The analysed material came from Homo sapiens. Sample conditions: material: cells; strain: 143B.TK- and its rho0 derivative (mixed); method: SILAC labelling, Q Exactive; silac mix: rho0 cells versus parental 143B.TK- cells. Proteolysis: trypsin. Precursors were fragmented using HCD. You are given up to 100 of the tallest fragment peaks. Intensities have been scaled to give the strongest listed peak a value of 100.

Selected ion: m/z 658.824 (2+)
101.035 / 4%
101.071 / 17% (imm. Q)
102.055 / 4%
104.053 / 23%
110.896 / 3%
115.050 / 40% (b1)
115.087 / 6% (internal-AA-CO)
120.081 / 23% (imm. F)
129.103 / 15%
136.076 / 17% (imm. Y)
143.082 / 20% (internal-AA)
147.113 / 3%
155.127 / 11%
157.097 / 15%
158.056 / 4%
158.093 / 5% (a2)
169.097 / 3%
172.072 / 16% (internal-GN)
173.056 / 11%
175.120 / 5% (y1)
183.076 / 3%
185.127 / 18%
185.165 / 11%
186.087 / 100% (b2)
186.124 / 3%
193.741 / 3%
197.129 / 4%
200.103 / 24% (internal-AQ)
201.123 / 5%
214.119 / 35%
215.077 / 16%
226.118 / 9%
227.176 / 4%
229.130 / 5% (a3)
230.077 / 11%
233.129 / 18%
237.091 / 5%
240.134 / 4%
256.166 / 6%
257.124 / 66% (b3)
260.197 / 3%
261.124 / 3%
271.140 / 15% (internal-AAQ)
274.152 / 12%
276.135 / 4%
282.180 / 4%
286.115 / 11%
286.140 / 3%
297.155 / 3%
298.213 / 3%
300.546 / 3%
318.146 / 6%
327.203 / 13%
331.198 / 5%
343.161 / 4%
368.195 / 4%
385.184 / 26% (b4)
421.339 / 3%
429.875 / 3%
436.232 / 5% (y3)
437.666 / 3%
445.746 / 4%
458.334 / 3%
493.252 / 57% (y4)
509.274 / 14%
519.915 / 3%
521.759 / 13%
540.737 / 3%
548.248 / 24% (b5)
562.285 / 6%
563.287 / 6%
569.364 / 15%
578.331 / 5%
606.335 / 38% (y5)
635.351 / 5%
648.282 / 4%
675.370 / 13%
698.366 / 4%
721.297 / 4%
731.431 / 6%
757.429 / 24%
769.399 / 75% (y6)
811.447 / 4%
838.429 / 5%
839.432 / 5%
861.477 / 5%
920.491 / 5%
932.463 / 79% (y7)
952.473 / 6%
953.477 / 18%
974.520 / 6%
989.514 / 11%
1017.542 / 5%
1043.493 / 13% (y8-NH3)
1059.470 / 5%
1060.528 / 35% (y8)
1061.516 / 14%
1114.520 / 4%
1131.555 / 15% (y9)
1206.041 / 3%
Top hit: (+43.01)-AAAQYYLGNFR (0.99)
Mods: carbamylation on the N-terminus; Matched intensity: 56%; Bonds covered: 9 of 10; Protein: Tetratricopeptide repeat protein 4 (TTC4, O95801); Position in protein: 124-134; Taxon: Homo sapiens; Observed mass: 1315.633 Da; Order not fixed by the main ion series: N9-F10